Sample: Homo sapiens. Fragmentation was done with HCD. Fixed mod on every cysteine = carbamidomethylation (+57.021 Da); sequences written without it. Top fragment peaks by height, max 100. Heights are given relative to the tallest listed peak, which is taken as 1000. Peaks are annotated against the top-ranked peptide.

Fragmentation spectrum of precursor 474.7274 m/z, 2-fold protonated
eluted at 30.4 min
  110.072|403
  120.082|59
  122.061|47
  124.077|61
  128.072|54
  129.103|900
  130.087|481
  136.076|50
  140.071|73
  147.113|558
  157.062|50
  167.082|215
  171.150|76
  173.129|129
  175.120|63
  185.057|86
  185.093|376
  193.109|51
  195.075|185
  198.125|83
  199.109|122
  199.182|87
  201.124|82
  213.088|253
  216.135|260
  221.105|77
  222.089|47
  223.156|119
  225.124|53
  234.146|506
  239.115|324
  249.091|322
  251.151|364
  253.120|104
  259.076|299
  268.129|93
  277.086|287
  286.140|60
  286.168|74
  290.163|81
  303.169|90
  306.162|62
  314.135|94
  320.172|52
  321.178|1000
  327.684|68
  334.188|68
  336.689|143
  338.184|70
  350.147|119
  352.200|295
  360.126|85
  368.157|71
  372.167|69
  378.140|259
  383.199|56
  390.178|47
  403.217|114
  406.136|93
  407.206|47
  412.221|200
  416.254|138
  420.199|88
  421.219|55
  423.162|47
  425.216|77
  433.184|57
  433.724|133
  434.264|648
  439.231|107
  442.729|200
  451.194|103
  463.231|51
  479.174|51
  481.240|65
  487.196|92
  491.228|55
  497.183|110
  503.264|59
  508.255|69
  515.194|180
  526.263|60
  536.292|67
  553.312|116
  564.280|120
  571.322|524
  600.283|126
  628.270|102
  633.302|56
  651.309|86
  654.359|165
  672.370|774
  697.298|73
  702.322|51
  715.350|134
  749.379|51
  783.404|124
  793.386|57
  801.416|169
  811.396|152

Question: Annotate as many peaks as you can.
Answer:
321.178: y3
129.103: y1-H2O
672.370: y6
434.264: y4
147.113: y1
571.322: y5
234.146: y2
130.087: y1-NH3
110.072: imm. H
251.151: int HL
239.115: int TH
249.091: a2
259.076: b2-H2O
352.200: int THL
277.086: b2
216.135: y2-H2O
213.088: b2-CH4SO
442.729: p-CH4SO²⁺
515.194: b4
801.416: y7
654.359: y6-H2O
336.689: y6²⁺
416.254: y4-H2O
173.129: int LS-CO
783.404: y7-H2O
564.280: b5-CH4SO
350.147: int ETH-H2O
223.156: int HL-CO
553.312: y5-H2O
497.183: b4-H2O
439.231: int THLS
451.194: b4-CH4SO
314.135: b3-CH4SO
487.196: a4
303.169: y3-H2O
651.309: b6-CH4SO
360.126: b3-H2O
201.124: int LS
221.105: int TH-H2O
425.216: int HLSS
286.168: y5²⁺
697.298: b6-H2O
368.157: int ETH
338.184: int HLS
334.188: int THL-H2O
327.684: y6-H2O²⁺
481.240: int ETHL
320.172: int HLS-H2O

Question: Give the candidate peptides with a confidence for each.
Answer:
#1 M[Oxidation]ETHLSSK, confident, 99%

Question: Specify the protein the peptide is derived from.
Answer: L-dopachrome tautomerase (DCT, P40126), residues 506 to 513.

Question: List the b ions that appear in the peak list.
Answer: b2 and b4.

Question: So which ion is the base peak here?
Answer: The peak at m/z 321.178 belongs to y3, i.e. the last 3 residues (SSK), charge 1+.

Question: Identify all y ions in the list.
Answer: y1, y2, y3, y4, y5, y6 and y7.